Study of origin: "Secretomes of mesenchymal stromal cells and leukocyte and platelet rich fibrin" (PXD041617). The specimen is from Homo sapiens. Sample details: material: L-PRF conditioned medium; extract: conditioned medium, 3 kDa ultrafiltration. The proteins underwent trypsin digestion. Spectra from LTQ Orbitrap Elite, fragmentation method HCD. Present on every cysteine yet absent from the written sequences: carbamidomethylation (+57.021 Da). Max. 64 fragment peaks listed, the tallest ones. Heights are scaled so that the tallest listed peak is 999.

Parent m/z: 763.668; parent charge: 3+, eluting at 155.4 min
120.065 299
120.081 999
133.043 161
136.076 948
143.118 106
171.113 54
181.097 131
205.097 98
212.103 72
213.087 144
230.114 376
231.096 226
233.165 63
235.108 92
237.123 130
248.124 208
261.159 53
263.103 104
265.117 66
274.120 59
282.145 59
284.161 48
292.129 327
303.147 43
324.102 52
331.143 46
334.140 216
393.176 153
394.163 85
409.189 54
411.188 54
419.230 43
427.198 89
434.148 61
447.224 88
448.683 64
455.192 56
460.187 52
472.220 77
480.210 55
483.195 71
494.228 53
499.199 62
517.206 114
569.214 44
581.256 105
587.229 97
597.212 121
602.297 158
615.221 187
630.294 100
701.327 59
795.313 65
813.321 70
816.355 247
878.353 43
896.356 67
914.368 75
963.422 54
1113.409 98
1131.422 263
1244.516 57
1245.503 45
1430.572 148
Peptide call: FGSYCPTTCGIADFLSTYQT (0.99)
Formula: C101H145N23O34S2; Explained intensity: 81%; Protein: Fibrinogen gamma chain (FGG, P02679); Taxon: Homo sapiens; Observed mass: 2287.982 Da; Specificity: one end was not made by the enzyme
Peak annotations: immonium F 120.081, immonium Y 136.076, y(2)-H2O+ 230.114, b(3)+ 292.129, y(1)+ 120.065, b(10)+ 1131.422, y(2)-NH3+ 231.096, int ADF 334.140, y(2)+ 248.124, b(5)+ 615.221, immonium C(cam) 133.043, y(3)-H2O+ 393.176, b(13)+ 1430.572, int TY-CO 237.123, b(5)-H2O+ 597.212, int PTTCG 517.206, int GI-CO 143.118, y(5)-H2O+ 581.256, int DF 263.103, int PTTCGI 630.294, b(2)+ 205.097, b(10)-H2O+ 1113.409, a(5)+ 587.229, int DF-CO 235.108, a(4)+ 427.198, int IADF 447.224, y(3)-NH3+ 394.163, b(8)+ 914.368, b(7)+ 813.321, b(8)-H2O+ 896.356, int TY 265.117, b(7)-H2O+ 795.313, int FL-CO 233.165, b(3)-H2O+ 274.120, b(11)+ 1244.516, b(4)+ 455.192, int STYQ 480.210, int GI 171.113, y(3)+ 411.188, y(4)-H2O+ 494.228, int FL 261.159, int CPTT 460.187, int YC 324.102, int CGI 331.143